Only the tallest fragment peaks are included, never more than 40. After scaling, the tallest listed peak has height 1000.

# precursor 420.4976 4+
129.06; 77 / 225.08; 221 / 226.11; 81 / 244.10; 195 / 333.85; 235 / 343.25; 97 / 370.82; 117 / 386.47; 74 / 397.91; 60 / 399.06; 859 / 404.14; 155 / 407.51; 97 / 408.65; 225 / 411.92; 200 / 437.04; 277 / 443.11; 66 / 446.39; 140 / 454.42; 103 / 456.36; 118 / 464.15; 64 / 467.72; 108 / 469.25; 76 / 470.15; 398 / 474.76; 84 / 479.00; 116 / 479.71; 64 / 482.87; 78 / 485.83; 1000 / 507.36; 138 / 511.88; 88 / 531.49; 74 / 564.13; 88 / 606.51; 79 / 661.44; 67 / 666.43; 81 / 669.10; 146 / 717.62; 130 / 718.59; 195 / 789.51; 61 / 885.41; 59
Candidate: SHFRDELKPLLVPK - 0.99
Monoisotopic mass: 1677.9566 Da
Share of listed intensity explained: 48%
Bonds covered: 9 of 13
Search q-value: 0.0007
Taxon: Mesomycoplasma hyopneumoniae
Order not shown by the fragments: F3-E6, P9-L10
Explained peaks: 485.83 y12+++, 333.85 y6++, 408.65 b10+++, 225.08 b2, 718.59 b12++, 244.10 y2, 669.10 b11++, 507.36 b8++, 456.36 y4, 454.42 y8++, 343.25 y3, 511.88 b13+++, 666.43 y6, 129.06 y1-H2O, 531.49 y13+++, 443.11 b7++, 397.91 y7++, 885.41 b7

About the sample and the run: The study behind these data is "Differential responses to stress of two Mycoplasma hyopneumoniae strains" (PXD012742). The study's record names Mesomycoplasma hyopneumoniae J and Mesomycoplasma hyopneumoniae 7448. Conditions of this sample: strain: 7448; treatment: control (no stress). The protease here was trypsin. Spectra from LTQ Orbitrap Elite, fragmentation method CID. Low-resolution MS/MS; allow 0.5 m/z on fragment masses.